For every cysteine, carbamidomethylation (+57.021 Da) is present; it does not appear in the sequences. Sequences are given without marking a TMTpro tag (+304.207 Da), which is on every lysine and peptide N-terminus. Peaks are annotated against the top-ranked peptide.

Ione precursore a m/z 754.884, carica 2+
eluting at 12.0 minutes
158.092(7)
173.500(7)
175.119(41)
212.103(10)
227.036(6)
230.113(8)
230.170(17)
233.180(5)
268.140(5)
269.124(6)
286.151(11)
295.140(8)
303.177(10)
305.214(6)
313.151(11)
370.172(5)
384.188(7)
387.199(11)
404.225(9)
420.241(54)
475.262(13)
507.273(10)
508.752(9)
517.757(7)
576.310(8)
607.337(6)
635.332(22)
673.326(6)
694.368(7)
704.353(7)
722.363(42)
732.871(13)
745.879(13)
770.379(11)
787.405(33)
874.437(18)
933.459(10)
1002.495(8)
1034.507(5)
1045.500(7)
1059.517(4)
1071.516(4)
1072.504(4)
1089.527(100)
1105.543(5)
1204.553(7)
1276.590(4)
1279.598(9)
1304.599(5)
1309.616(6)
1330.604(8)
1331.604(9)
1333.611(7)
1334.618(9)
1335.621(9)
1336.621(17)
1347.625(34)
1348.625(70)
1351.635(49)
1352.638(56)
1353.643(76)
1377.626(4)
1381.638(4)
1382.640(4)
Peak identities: 1089.527 is y10+, 420.241 is b1+, 722.363 is b4+, 175.119 is y1+, 787.405 is y7+, 635.332 is b3+, 874.437 is y8+, 475.262 is y4+, 745.879 is precursor-H2O++, 387.199 is y3-NH3+, 770.379 is y7-NH3+, 313.151 is int. QSP, 286.151 is y2-NH3+, 507.273 is b2+, 212.103 is int. PN, 303.177 is y2+, 933.459 is b6+, 404.225 is y3+, 295.140 is int. QSP-H2O, 576.310 is y5+, 1002.495 is y9+, 230.113 is int. TQ, 158.092 is y1-NH3+, 694.368 is a4+, 704.353 is b4-H2O+, 384.188 is int. PNTA, 673.326 is y6-NH3+, 305.214 is intact tag, 607.337 is a3+, 1105.543 is b8+, 1034.507 is b7+, 1072.504 is y10-NH3+, 1071.516 is y10-H2O+
Peptide call: DSQSPNTATQR (confident, 99%)
Mods: only the fixed ones | Chemical formula: C54[13C]7H102N18[15N]2O24 | Explained intensity: 52% | Backbone bonds with an ion: 9 of 10 | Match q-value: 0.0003 | Source protein: Transportin 2 (Tnpo2, D3ZER6) | Position in protein: 19-29 | Protein's organism: Rattus norvegicus | Order not fixed by the main ion series: P5-N6

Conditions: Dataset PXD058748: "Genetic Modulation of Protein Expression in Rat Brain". Sample species: Rattus norvegicus. Sample conditions: material: whole brain. The protease here was trypsin. Spectra were recorded on Orbitrap Fusion using HCD fragmentation.